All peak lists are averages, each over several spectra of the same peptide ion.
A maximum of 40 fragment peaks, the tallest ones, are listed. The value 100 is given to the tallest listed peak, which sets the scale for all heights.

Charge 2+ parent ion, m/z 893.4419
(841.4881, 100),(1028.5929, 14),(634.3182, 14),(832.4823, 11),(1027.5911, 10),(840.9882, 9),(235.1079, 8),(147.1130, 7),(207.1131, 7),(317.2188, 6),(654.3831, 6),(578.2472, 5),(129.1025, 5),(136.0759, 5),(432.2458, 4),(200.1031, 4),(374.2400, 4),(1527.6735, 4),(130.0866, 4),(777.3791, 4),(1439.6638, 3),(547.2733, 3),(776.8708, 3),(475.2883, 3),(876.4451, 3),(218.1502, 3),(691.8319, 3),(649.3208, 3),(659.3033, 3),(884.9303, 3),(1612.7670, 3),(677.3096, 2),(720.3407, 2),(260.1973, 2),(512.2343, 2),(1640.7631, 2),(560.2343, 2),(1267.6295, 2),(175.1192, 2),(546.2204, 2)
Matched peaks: 129.10 y1-H2O, 130.09 y1-NH3, 136.08 Y immonium, 147.11 y1, 207.11 a2, 235.11 b2, 260.20 y2, 317.22 y3, 374.24 y4, 475.29 y5, 634.32 y12^2, 884.93 precursor-NH3^2, 1267.63 y12
First choice: AYIGNGDRAETYTGGLK
P(correct): 90%
Elemental formula: C77H120N22O27 | Stretches of unproven order: A1-Y2, I3-N5, G6-Y12

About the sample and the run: Organism of origin: Escherichia coli. Fragmentation mode: HCD.